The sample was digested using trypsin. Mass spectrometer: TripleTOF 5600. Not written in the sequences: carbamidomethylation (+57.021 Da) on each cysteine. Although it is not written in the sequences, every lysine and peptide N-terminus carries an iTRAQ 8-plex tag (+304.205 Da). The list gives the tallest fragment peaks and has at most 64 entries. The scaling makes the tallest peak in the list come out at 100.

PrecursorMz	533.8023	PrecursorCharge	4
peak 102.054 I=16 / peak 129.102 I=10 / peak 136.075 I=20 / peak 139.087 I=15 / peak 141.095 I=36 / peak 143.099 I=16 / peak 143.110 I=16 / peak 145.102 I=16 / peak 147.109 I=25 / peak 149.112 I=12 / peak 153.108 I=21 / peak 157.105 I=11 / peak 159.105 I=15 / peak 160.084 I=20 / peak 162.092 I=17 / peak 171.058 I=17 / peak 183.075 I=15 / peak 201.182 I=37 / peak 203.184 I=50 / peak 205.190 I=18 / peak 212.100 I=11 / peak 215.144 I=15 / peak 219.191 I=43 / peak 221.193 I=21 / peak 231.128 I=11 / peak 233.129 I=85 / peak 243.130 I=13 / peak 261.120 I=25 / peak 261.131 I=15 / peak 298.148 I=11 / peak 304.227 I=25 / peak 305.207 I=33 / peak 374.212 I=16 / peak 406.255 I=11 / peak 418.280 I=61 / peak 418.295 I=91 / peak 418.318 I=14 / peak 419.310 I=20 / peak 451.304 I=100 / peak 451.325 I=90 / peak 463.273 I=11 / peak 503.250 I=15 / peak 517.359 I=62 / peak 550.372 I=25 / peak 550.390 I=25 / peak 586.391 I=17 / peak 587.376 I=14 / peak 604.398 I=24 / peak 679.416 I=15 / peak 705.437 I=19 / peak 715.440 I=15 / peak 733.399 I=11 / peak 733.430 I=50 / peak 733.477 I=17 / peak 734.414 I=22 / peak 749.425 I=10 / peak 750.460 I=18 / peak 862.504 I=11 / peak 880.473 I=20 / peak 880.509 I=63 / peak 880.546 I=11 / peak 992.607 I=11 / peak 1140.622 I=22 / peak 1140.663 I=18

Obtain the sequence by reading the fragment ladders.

A precursor at m/z 533.8023 with charge 4+ means a neutral mass of 2131.180 Da.

Beginning at water plus a proton (19.018), read the y ions from the C-terminus:
y1 451.325: +432.307 = K(+304.21)
y2 550.390: +99.065 = V
y3 679.416: +129.026 = E
y4 750.460: +71.044 = A
Whole peptide (MH+) minus the last y ion: 1381.73 = unidentified residues

b ions, from the N-terminus, starting at a proton (1.007):
b1 418.295: +417.288 = L/I with the terminal +304.21
b2 517.359: +99.064 = V
b3 604.398: +87.039 = S
b4 733.430: +129.032 = E
b5 880.509: +147.079 = F
b7 1140.622: +260.113 = a gap that fits L/I + M(+15.99), or P + Y (order open)

b 1140.622 plus y 750.460 differs from the neutral mass plus two protons by 242.11 = a gap that fits E + L/I, or N + Q (order open)

What the steps support is LVSEF[260.113 Da][242.11 Da]AEVK; they leave the rest open. Mass does not tell L from I, so L stands for either.

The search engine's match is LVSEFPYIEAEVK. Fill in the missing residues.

The gap of 260.113 is PY, calculated 260.116.
The gap of 242.11 is IE, calculated 242.127.
Whole peptide: calculated 2131.203 Da, measured 2131.180.

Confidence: 0.99
Peak identities:
102.054 imm. E
136.075 imm. Y
418.295 b1
451.325 y1
503.250 int(PYIE)
517.359 b2
550.390 y2
586.391 b3-H2O
604.398 b3
679.416 y3
715.440 b4-H2O
733.430 b4
750.460 y4
862.504 b5-H2O
880.509 b5
992.607 y6
1140.622 b7